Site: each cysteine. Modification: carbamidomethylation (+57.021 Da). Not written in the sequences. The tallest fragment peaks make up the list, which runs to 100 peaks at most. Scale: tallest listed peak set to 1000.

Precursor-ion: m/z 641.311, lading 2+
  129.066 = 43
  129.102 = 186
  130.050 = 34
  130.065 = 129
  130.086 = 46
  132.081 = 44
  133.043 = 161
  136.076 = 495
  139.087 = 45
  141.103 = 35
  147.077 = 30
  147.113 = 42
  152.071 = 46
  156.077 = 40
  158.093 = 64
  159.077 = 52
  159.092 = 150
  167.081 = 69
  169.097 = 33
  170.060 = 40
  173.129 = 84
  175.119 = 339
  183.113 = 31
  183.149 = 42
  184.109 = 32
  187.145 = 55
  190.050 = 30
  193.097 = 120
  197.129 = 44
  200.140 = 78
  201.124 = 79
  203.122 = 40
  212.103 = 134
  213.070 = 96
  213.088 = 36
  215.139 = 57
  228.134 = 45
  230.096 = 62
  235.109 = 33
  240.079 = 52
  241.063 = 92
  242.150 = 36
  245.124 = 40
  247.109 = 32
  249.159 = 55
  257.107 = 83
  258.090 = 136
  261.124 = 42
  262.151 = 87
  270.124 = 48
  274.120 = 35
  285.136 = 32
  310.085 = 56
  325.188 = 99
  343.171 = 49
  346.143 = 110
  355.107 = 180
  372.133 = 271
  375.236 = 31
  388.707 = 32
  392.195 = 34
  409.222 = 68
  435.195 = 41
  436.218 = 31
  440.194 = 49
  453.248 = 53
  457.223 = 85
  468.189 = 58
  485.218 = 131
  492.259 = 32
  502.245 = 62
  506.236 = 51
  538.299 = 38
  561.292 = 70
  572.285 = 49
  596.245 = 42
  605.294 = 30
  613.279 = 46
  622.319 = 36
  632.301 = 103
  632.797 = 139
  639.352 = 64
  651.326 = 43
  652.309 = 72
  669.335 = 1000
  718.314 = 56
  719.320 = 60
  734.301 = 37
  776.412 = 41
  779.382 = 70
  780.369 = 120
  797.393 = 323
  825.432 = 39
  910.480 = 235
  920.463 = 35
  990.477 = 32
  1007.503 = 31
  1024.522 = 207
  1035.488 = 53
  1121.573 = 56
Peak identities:
- 669.34: y5
- 136.08: immonium Y
- 175.12: y1
- 797.39: y6
- 372.13: b3
- 910.48: y7
- 1024.52: y8
- 355.11: b3-17
- 133.04: a1
- 632.80: precursor-17^2
- 258.09: b2
- 212.10: internal PN
- 485.22: b4
- 780.37: y6-17
- 632.30: precursor-18^2
- 325.19: internal PNL
- 262.15: y2
- 457.22: a4
- 200.14: internal NL-28
- 652.31: y5-17
- 779.38: y6-18
- 561.29: y9^2
- 409.22: y3
- 158.09: y1-17
- 230.10: a2
- 468.19: b4-17
- 1121.57: y9
- 453.25: internal PNLQ
- 240.08: b2-18
- 572.29: y4
- 613.28: b5
- 228.13: internal NL
- 651.33: y5-18
- 596.25: b5-17
- 261.12: internal PY
- 245.12: y2-17
- 242.15: internal LQ
- 392.20: y3-17
- 235.11: internal FS
- 184.11: internal PN-28
- 1007.50: y8-17
Peptide: CPNLQPYFSR
Certainty: 0.99
Lower-ranked matches: none
PTMs: only the fixed ones
Molecular formula: C57H84N16O16S
Bonds covered: 9 of 9
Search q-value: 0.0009
Peptide ends: one end was not made by the enzyme
Residues the ladder does not order: none

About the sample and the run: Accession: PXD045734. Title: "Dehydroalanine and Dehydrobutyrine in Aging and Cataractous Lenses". Organism: Homo sapiens. Recorded for this sample: material: lens fiber cells; extract: urea-insoluble fraction; lens region: inner nucleus. The peptides result from digestion with trypsin. The fragmentation method was HCD, and the measurements were made on Q Exactive.